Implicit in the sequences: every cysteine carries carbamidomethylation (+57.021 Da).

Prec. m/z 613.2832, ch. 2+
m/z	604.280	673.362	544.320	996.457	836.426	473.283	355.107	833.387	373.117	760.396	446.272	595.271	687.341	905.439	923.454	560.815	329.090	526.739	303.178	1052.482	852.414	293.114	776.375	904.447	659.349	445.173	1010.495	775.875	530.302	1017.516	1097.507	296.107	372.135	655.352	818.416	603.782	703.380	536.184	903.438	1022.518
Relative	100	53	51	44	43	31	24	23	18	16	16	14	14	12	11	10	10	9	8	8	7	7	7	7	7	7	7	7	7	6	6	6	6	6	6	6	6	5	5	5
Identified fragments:
y2 +QR: 303.178
y4 +GL: 473.283
y5 +A: 544.320
y6 +E: 673.362
y7 +Y: 836.426
y8 +C: 996.457
y9 +T: 1097.507
y6-H2O: 655.352
y7-H2O: 818.416
b3-H2O: 372.135
b3-NH3: 373.117
b4-NH3: 536.184
precursor-H2O^2+: 604.280
int. YE: 293.114
Call: QTCYEAGLQR, firm, 99%
Modified residues: only the fixed ones
Molecular formula: C50H80N16O18S
Theoretical neutral mass: 1224.5557 Da
Error: -3.2 ppm
Precursor neutral mass: 1224.552 Da

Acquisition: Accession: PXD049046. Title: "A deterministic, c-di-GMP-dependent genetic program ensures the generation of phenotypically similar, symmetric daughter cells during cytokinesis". The sample under study is from Myxococcus xanthus. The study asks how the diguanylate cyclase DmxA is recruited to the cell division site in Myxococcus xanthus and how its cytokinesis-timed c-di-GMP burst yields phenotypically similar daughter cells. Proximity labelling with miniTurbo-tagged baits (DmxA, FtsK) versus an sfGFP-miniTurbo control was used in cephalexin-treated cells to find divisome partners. Peptides were generated by digestion with trypsin. How were the spectra acquired? On Orbitrap Exploris 480, using HCD.